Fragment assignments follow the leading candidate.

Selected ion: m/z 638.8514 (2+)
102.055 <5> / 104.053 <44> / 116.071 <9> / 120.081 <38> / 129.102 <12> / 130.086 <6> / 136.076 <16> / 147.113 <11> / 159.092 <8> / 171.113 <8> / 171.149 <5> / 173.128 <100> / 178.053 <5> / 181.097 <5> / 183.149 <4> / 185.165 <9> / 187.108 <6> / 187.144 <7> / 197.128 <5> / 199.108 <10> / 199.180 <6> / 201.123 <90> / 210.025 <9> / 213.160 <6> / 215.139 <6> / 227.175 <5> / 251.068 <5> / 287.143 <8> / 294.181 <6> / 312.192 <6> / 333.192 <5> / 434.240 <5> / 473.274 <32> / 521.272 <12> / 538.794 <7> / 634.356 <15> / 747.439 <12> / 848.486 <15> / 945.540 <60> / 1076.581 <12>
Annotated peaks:
147.113	y1 +K
333.192	y2 +W
434.240	y3 +T
521.272	y4 +S
634.356	y5 +L
747.439	y6 +I
848.486	y7 +T
945.540	y8 +P
473.274	y8 2+
1076.581	y9 +M
538.794	y9 2+
201.123	b2 +SI
129.102	y1-H2O
130.086	y1-NH3
173.128	a2
171.113	internal PT-CO
181.097	internal PT-H2O
187.144	internal TI-CO
197.128	internal TI-H2O
199.108	internal PT
199.180	internal IL-CO
215.139	internal TI
227.175	internal IL
294.181	internal PTI-H2O
312.192	internal PTI
104.053	immonium M
159.092	immonium W
Candidates:
  SIMPTILSTWK [99%]
PTMs: none
Molecular formula: C59H97N13O16S
Monoisotopic mass: 1275.6897 Da
Precursor error: -1.1 ppm
Share of listed intensity explained: 80%
Backbone bonds with an ion: 9 of 10
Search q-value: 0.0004
Precursor neutral mass: 1275.688 Da

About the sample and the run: Species of origin: Porites lobata. Reciprocal transplant experiment with lobe coral colonies from a polluted nearshore site and a less polluted offshore site, testing whether the populations are locally adapted. Fragments of three colonies per population were back- or cross-transplanted for 30 days (4 origin-by-site treatments) and the coral host proteome was compared. Coral host S9 fraction in 6 M urea, centrifuged to remove zooxanthellae; reduced, alkylated, trypsin-digested; nanoLC C18 (5-35% acetonitrile, 90 min) on Q Exactive, top-20 DDA, triplicate injections, QC every 5th injection. Sample conditions: material: coral fragment; extract: host S9 post-mitochondrial protein fraction, tryptic digest. Digestion of the proteins employed trypsin. Precursors were fragmented using HCD; instrument: Q Exactive.